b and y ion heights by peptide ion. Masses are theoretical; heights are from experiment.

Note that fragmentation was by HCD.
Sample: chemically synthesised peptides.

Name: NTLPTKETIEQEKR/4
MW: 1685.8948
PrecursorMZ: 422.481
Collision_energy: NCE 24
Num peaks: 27
152.111 1 y2++
175.119 3 y1+
216.098 5 b2+
280.661 1 y4++
301.835 1 y7+++
303.214 2 y2+
329.182 1 b3+
344.849 1 y8+++
345.182 4 y5++
387.547 1 y9+++
401.725 3 y6++
421.230 4 y10+++
426.235 1 b4+
432.257 1 y3+
452.248 7 y7++
453.581 100 y11+++
491.275 16 y12+++
516.770 6 y8++
524.958 3 y13+++
560.315 3 y4+
580.817 6 y9++
631.341 9 y10++
679.867 22 y11++
689.358 4 y5+
802.442 1 y6+
903.489 1 y7+
1032.532 1 y8+

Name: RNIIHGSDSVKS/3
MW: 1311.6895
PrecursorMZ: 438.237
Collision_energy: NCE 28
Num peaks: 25
106.050 7 y1+
234.145 20 y2+
249.163 1 b4++
271.151 2 b2+
317.693 23 b5++
333.213 1 y3+
346.204 10 b6++
384.235 17 b3+
389.720 8 b7++
408.696 8 y8++
420.245 4 y4+
447.233 52 b8++
490.749 100 b9++
497.319 48 b4+
535.272 2 y5+
540.283 18 b10++
604.331 3 b11++
622.304 3 y6+
634.378 9 b5+
679.326 16 y7+
691.400 1 b6+
816.385 6 y8+
893.459 2 b8+
980.491 4 b9+
1079.559 1 b10+

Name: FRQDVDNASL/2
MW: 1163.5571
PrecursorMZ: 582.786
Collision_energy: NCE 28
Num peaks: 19
132.102 28 y1+
219.134 86 y2+
290.171 4 y3+
304.177 4 b2+
323.669 1 b5++
381.182 6 b6++
404.214 1 y4+
432.235 2 b3+
438.204 33 b7++
473.723 49 b8++
517.239 13 b9++
519.241 1 y5+
547.262 19 b4+
618.309 2 y6+
646.331 27 b5+
761.358 39 b6+
875.401 58 b7+
946.438 100 b8+
1033.470 25 b9+

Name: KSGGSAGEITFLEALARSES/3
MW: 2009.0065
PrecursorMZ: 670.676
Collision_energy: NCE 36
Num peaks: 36
106.050 21 y1+
216.134 3 b2+
235.092 1 y2+
273.156 1 b3+
322.124 6 y3+
330.177 2 b4+
331.677 3 y6++
337.659 5 b8++
367.196 2 y7++
394.201 4 b9++
444.725 31 b10++
478.226 41 y4+
488.246 11 b6+
518.259 14 b11++
545.268 8 b7+
549.263 100 y5+
574.801 10 b12++
612.317 1 y11++
639.322 7 b13++
662.347 72 y6+
674.310 54 b8+
674.841 4 b14++
733.380 95 y13++
733.384 95 y7+
787.394 33 b9+
844.952 15 b17++
862.427 92 y8+
888.442 45 b10+
952.989 8 b19++
975.511 30 y9+
1035.510 44 b11+
1122.579 9 y10+
1148.595 6 b12+
1223.627 4 y11+
1277.637 1 b13+
1348.674 2 b14+

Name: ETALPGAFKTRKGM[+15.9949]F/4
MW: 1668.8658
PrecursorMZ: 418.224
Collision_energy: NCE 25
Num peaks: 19
166.086 3 y1+
231.098 1 b2+
302.135 1 b3+
344.188 1 y8+++
378.197 1 y6++
386.874 1 y10+++
415.219 1 b4+
419.225 100 y11+++
442.245 1 y7++
456.920 8 y12+++
458.250 1 b9++
480.599 1 y13+++
515.779 2 y8++
551.297 3 y9++
579.808 14 y10++
628.334 33 y11++
684.876 1 y12++
755.387 1 y6+
883.482 1 y7+